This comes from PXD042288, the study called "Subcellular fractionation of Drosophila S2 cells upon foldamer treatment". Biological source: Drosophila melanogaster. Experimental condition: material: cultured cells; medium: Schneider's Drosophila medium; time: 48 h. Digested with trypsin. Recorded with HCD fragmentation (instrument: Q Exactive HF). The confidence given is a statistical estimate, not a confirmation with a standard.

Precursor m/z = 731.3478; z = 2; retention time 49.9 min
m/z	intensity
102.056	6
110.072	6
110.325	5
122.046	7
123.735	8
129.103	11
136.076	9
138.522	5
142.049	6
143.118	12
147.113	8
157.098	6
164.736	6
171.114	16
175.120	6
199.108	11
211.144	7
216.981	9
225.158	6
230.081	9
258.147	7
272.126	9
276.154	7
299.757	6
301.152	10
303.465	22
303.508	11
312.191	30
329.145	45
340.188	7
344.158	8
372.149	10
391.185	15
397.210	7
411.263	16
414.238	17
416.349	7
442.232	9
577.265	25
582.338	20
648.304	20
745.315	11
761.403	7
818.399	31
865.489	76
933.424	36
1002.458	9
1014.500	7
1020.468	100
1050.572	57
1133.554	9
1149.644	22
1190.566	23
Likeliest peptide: GDVGISN[+0.9840]GLAWDEK (secure, 99%)
Formula: C63H96N16O24
Calculated mass: 1460.6783 Da
Error: +1.9 ppm
Explained intensity: 50%
Measured neutral mass: 1460.681 Da
Stretches of unproven order: G1-V3, G8-L9
Fragment ions: 1020.468 y9; 329.145 b4; 933.424 y8; 818.399 y7; 577.265 y4; 1190.566 y11; 648.304 y5; 414.238 a5; 171.114 internal-GI; 391.185 y3; 143.118 internal-GI-CO; 129.103 y1-H2O; 301.152 a4; 1002.458 y9-H2O; 442.232 b5; 1133.554 y10; 272.126 b3; 147.113 y1; 276.154 y2; 258.147 y2-H2O; 102.056 imm. E; 157.098 internal-VG